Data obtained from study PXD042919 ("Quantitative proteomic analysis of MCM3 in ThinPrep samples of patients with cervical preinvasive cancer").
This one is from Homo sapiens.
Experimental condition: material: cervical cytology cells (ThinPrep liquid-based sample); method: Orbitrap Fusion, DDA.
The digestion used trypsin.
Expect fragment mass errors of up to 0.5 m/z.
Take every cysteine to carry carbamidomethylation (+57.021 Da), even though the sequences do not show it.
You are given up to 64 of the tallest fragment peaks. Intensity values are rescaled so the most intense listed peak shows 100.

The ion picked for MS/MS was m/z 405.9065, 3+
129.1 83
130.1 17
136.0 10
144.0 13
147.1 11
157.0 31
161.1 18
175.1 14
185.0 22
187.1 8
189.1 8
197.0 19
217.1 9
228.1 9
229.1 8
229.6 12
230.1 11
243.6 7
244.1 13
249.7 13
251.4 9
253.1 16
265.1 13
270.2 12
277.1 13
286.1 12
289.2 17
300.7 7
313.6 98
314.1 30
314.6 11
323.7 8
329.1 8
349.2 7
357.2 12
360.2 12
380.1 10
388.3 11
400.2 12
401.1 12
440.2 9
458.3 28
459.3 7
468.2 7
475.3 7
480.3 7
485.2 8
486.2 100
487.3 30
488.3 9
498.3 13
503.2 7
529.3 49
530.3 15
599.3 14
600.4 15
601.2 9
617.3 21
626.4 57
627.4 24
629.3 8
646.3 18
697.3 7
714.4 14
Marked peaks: 486.2 b(4), 129.1 y(1)-H2O, 487.3 b(4) isotope, 617.3 y(5), 289.2 y(2), 253.1 b(2)-NH3, 714.4 b(6), 599.3 b(5), 270.2 b(2), 400.2 parent-H2O(3+), 357.2 b(3), 388.3 y(3), 147.1 y(1), 485.2 y(4)-NH3, 697.3 b(6)-NH3, 468.2 b(4)-H2O, 243.6 b(4)(2+)
Proposed peptides: {"LRSEIDNVK[Methyl]K": 0.85, "anything else": 0.15}
Chemical formula: C52H94N16O17
Matched intensity: 33%
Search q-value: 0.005
Stretches of unproven order: L1-R2